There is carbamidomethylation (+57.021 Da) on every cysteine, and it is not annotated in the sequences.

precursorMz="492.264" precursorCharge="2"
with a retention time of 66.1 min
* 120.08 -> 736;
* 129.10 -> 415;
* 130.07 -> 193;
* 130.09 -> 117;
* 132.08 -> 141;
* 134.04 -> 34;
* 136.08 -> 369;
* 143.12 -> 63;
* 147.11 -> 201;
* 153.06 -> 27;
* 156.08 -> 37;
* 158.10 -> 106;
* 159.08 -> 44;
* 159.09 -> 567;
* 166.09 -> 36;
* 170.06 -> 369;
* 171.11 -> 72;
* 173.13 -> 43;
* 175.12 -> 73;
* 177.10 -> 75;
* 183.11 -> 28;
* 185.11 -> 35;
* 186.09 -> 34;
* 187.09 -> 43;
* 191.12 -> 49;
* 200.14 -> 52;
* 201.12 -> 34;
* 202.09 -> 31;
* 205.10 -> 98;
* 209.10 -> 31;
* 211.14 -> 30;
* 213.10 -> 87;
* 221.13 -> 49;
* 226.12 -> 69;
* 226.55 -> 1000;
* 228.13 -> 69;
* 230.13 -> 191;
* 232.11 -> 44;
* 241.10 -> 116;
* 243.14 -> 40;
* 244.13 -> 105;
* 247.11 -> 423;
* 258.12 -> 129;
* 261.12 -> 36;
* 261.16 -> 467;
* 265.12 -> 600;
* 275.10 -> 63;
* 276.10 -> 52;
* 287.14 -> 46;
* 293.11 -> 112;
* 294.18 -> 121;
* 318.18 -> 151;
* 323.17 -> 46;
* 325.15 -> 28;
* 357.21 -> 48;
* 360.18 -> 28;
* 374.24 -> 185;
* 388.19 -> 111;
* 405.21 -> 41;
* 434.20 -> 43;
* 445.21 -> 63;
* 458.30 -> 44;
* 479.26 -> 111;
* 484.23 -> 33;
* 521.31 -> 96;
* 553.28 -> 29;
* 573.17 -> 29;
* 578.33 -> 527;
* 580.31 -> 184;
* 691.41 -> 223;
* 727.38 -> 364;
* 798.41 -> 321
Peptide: EYLGFLNK
Conf.: 99%
Mods: none; Chemical formula: C47H70N10O13; Calculated monoisotopic mass: 982.5124 Da; Explained intensity: 43%; Bonds covered: 6 of 7; From protein: DAK2 domain-containing protein (CBS1_08250, A0ABX5QTW3); Taxon: Fervidobacterium changbaicum; Precursor neutral mass: 982.513 Da; Specificity: one end was not made by the enzyme
Ion assignments: immonium F (120.08); y1-H2O (129.10); y1-NH3 (130.09); immonium Y (136.08); y1 (147.11); y2-H2O (243.14); y2-NH3 (244.13); y2 (261.16); a2 (265.12); b2-H2O (275.10); b2 (293.11); internal LGF (318.18); y3-NH3 (357.21); y3 (374.24); b3-H2O (388.19); b4-H2O (445.21); y4 (521.31); y5 (578.33); y6 (691.41)

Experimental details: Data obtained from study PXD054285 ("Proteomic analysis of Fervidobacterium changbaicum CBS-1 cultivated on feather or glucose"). Sample: Fervidobacterium changbaicum. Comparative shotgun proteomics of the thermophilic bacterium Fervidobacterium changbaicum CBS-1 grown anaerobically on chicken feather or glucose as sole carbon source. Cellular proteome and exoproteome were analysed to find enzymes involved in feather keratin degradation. Recorded for this sample: strain: CBS-1; genome: CP026721. Enzyme used for proteolysis: trypsin. These spectra were measured on Orbitrap Exploris 480.